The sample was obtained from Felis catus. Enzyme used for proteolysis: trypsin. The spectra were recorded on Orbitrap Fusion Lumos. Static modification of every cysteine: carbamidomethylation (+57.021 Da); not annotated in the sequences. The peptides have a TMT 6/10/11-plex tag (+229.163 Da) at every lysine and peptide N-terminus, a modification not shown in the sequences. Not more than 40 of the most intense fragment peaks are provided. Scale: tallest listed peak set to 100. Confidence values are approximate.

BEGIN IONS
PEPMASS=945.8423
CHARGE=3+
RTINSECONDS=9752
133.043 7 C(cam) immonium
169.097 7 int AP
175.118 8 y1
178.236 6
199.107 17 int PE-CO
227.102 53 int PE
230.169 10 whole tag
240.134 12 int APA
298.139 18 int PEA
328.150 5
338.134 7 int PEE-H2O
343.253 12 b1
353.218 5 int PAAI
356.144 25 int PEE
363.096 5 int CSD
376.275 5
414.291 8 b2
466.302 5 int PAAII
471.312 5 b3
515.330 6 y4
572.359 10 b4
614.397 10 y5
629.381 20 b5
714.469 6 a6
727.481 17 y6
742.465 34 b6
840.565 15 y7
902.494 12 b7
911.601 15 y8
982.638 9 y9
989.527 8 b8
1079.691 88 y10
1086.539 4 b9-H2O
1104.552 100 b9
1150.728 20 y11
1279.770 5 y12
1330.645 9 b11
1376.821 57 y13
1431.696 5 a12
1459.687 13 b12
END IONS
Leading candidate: LAGTGLCSDPEEPEAPAAIIVNLLR
Probability correct: 0.99
PTMs: only the fixed ones
Molecular formula: C121[13C]4H208N31[15N]O40S
Calculated monoisotopic mass: 2834.5051 Da
Mass error: -0.0 ppm
Explained intensity: 98%
Bond coverage: 21 of 24
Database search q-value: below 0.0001
From protein: NLR family member X1 (NLRX1, A0ABI7XRU9)
Location: 434-458
Organism: Felis catus
Measured neutral mass: 2834.505 Da
Residues whose order the peaks leave open: P10-E11, N22-L24